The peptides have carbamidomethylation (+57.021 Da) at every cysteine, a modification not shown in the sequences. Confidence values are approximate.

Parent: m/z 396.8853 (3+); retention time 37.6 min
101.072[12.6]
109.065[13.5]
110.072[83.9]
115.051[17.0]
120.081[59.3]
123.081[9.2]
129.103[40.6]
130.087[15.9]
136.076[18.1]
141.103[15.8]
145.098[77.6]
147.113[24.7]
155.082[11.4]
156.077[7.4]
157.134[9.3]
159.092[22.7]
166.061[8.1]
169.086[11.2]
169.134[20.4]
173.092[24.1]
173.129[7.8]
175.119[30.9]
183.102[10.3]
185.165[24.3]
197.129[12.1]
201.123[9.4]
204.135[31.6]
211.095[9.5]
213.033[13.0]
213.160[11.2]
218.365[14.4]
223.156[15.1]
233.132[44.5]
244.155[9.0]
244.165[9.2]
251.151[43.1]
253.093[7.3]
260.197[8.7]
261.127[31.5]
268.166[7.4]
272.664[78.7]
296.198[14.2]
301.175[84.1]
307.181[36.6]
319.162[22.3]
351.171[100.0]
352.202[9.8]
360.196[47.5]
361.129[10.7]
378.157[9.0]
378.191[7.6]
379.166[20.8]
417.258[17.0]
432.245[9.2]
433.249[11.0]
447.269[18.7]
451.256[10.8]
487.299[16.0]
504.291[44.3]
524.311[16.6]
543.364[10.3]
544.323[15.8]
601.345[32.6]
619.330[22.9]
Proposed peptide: M[Oxidation]LVLDPSK[GG]R, almost certain, 99%
Elemental formula: C50H89N15O16S
Calculated mass: 1187.6332 Da
Precursor mass error: +0.7 ppm
Intensity explained: 25%
Cleavages seen: 6 of 8
Protein: Serine/threonine-protein kinase SIK2 (SIK2, Q9H0K1)
Residues: 251-259
Observed mass: 1187.634 Da
Assigned peaks:
| m/z | ion |
|---|---|
| 175.119 | y1 |
| 197.129 | b2-CH4SO |
| 233.132 | a2 |
| 261.127 | b2 |
| 296.198 | b3-CH4SO |
| 301.175 | y4(2+) |
| 360.196 | b3 |
| 417.258 | y2 |
| 504.291 | y3 |
| 524.311 | b5-CH4SO |
| 601.345 | y4 |

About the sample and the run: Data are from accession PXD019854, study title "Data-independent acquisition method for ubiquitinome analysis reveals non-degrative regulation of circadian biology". The specimen is from Homo sapiens. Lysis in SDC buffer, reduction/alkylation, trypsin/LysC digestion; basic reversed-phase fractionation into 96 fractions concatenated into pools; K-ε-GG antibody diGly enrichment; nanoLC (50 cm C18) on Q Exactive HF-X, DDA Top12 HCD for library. Conditions of this sample: strain: U2OS; material: cells; treatment: MG132 (proteasome inhibitor); dose: 10 µM; time: 4 h; medium: DMEM with 10% fetal bovine serum; extract: diGly (K-ε-GG) antibody enrichment; fraction: pool P1. Proteolytic enzyme: trypsin. Frag. method: HCD.